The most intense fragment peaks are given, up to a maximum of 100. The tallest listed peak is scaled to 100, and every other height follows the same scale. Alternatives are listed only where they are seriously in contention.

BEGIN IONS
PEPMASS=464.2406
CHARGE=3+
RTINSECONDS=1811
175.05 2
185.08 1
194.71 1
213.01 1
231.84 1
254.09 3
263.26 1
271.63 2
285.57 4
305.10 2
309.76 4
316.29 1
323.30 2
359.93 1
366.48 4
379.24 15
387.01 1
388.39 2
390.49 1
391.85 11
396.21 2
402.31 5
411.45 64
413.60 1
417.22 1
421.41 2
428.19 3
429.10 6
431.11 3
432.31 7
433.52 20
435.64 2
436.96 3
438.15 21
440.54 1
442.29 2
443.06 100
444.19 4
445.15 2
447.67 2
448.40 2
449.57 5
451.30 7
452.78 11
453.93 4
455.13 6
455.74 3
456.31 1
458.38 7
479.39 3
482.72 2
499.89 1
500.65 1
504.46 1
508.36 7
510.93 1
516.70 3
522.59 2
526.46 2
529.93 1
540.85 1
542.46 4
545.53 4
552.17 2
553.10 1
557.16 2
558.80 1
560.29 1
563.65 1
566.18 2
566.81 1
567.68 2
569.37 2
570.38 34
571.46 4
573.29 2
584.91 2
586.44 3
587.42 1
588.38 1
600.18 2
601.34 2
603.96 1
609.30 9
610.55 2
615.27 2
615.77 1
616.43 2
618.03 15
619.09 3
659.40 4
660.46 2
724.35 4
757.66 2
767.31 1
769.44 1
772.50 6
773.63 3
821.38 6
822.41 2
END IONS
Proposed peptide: [+304.2071]-QHPDM[+15.9949]SVTR [99%]
PTMs: a TMTpro tag on the N-terminus and oxidation on M5; Formula: C51[13C]7H96N16[15N]2O19S; Backbone bonds with an ion: 3 of 8; Species: Mus musculus; Measured neutral mass: 1389.700 Da; Termini: one end was not made by the enzyme
Ions assigned: {"391.85": "b4++", "411.45": "y7++", "570.38": "b2+", "571.46": "b2+ iso1", "609.30": "y5+", "724.35": "y6+", "821.38": "y7+", "822.41": "y7+ iso1"}

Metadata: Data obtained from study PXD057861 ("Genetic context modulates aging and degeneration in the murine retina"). Taxonomy: Mus musculus. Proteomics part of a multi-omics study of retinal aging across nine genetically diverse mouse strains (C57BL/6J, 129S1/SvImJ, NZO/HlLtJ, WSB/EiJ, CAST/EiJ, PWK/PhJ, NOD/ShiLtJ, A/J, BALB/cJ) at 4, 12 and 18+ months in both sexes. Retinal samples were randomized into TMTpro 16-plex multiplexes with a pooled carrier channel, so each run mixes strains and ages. The sample: material: retina; mixed conditions: nine mouse strains at 4, 12 and 18 months, both sexes, plus pooled carrier channel. Digestion protease: trypsin. Peptides were fragmented with CID and the spectra were recorded on Orbitrap Eclipse. Fragment masses are of low resolution, good to about 0.5 m/z.